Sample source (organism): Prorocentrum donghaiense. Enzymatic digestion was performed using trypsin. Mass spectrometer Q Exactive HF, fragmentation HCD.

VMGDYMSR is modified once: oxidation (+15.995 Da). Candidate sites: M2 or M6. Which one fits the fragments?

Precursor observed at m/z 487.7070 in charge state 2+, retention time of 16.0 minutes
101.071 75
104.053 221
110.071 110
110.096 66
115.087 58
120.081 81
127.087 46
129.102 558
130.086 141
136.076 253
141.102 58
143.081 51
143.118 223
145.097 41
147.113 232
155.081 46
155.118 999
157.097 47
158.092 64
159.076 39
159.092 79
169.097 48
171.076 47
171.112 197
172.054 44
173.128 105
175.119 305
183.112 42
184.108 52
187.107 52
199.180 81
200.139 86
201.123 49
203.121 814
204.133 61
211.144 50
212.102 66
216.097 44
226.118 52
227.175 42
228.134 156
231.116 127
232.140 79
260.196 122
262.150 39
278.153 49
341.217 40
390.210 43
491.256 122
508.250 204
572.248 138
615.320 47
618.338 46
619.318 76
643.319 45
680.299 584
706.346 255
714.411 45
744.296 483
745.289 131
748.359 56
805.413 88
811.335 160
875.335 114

M6 bears the modification, and the peptide is VMGDYM(ox)SR. There is a fit between b2+ at 231.116, y4+ at 572.248 and y6+ at 744.296 and M6, and none between b2+ at 231.116, y4+ at 572.248 and y6+ at 744.296 and M2.

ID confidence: high
Peak labels:
ion	m/z
y1+	175.119
y2+	262.150
y4+	572.248
y6+	744.296
y7+	875.335
b2+	231.116
y1-NH3+	158.092
y4-CH4SO+	508.250
y6-CH4SO+	680.299
y7-CH4SO+	811.335
a2+	203.121
M immonium	104.053
Y immonium	136.076